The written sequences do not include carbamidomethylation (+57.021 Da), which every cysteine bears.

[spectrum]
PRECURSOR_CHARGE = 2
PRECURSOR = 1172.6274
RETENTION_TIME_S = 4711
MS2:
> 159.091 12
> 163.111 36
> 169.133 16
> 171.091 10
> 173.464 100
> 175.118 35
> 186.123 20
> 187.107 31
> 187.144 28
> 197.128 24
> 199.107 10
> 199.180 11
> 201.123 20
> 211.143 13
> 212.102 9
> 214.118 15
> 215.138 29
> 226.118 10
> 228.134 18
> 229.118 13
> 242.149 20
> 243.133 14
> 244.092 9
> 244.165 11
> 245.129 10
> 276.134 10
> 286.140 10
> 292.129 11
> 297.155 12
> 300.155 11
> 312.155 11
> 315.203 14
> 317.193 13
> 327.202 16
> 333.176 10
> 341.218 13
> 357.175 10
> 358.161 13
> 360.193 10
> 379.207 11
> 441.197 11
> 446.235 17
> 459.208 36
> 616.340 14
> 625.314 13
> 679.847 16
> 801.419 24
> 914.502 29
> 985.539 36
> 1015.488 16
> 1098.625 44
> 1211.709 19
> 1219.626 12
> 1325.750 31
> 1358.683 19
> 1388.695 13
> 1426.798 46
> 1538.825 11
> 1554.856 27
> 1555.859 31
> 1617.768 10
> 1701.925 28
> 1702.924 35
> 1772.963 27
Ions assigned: y1 = 175.118, a2 = 187.144, b2-H2O = 197.128, internal-DI-CO = 201.123, b2 = 215.138, internal-NI = 228.134, internal-DI = 229.118, internal-AAV = 242.149, internal-IE = 243.133, internal-FQ = 276.134, internal-DIA = 300.155, y3 = 317.193, internal-NIL = 341.218, internal-IED = 358.161, b4-H2O = 441.197, y4 = 446.235, b4 = 459.208, y6 = 616.340, b6-H2O = 625.314, y8 = 801.419, y9 = 914.502, y10 = 985.539, y11 = 1098.625, y12 = 1211.709, y13 = 1325.750, y14 = 1426.798, y15 = 1554.856, y15 isotope = 1555.859, y16 = 1701.925, y16 isotope = 1702.924, y17 = 1772.963
Possible sequences:
* TIEDIAFQTNILALNAAVEAAR (high, 99%)
Modified residues: none; Error: -1.4 ppm; Bonds covered: 16 of 21; Observed mass: 2343.240 Da

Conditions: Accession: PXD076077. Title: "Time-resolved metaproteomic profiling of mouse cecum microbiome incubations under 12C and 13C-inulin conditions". Enzyme: trypsin. Spectra were recorded on Orbitrap Fusion using HCD fragmentation.